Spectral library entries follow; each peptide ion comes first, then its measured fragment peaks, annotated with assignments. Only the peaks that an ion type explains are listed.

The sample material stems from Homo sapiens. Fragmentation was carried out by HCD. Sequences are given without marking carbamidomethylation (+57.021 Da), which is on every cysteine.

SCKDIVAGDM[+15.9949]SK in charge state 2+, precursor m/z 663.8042
129.102 100 y1-H2O+
130.086 8 y1-NH3+
147.113 16 y1+
216.134 5 y2-H2O+
220.075 16 a2+
229.118 6 int. DI
234.145 17 y2+
244.129 10 int. KD
248.070 31 b2+
289.133 14 int. CK
317.182 11 y3-CH4SO+
357.213 7 int. KDI
376.165 6 b3+
381.181 15 y3+
391.129 5 int. AGDM[+15.9949]
404.160 8 int. CKD
456.283 6 int. KDIV
473.182 9 b4-H2O+
489.230 16 y5-CH4SO+
491.192 53 b4+
496.206 6 y4+
508.275 6 y10-CH4SO++
540.274 15 y10++
553.229 25 y5+
560.267 31 y6-CH4SO+
576.282 9 a5+
588.289 5 y11-CH4SO++
604.276 17 b5+
620.289 6 y11++
624.266 44 y6+
631.807 15 precursor-CH4SO++
659.336 35 y7-CH4SO+
703.346 11 b6+
723.334 45 y7+
772.422 16 y8-CH4SO+
836.417 22 y8+
887.448 40 y9-CH4SO+
951.446 36 y9+
1015.541 19 y10-CH4SO+
1079.542 15 y10+
Est. probability: 0.99

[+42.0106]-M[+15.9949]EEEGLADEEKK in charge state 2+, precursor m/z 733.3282
129.104 14 y1-H2O+
130.088 5 y1-NH3+
147.114 11 y1+
162.060 8 a1+
187.073 4 int. EG
190.055 100 b1+
231.100 6 int. EE-CO
241.084 18 int. EE-H2O
245.079 4 int. DE
255.100 15 b2-CH4SO+
257.200 3 y2-H2O+
259.095 35 int. EE
275.210 20 y2+
316.116 8 int. EEG
319.099 25 b2+
370.129 10 int. EEE-H2O
384.145 12 b3-CH4SO+
386.242 5 y3-H2O+
388.140 19 int. EEE
404.255 8 y3+
420.146 4 a3+
445.160 13 int. EEEG
448.142 20 b3+
500.757 5 y9-H2O++
509.759 4 y9++
513.185 5 b4-CH4SO+
515.285 4 y4-H2O+
533.298 19 y4+
565.277 5 y10-H2O++
570.207 6 b5-CH4SO+
574.284 8 y10++
577.186 6 b4+
616.197 3 b5-H2O+
629.801 17 y11-H2O++
634.207 18 b5+
638.805 23 y11++
648.327 23 y5+
701.330 81 precursor-CH4SO++
719.364 49 y6+
724.322 12 precursor-H2O++
747.292 8 b6+
832.451 14 y7+
871.460 4 y8-H2O+
889.470 71 y8+
1000.506 13 y9-H2O+
1018.515 48 y9+
1129.548 7 y10-H2O+
1130.534 4 y10-NH3+
1147.559 23 y10+
1258.602 11 y11-H2O+
1259.582 7 y11-NH3+
1276.603 37 y11+
Est. probability: 0.99

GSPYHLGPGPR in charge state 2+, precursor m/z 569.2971
110.072 21 imm. H
136.077 11 imm. Y
143.119 35 int. LG-CO
155.083 8 int. GP
171.114 35 int. LG
175.120 16 y1+
224.104 12 b3-H2O+
251.152 10 int. HL
367.211 49 y7++
398.185 14 int. PYH
426.249 24 y4+
448.743 11 y8++
483.271 100 y5+
497.271 95 y9++
542.236 15 b5+
560.293 64 precursor-H2O++
596.357 71 y6+
655.318 15 b6+
733.415 64 y7+
896.479 26 y8+
993.542 15 y9+
Est. probability: 0.99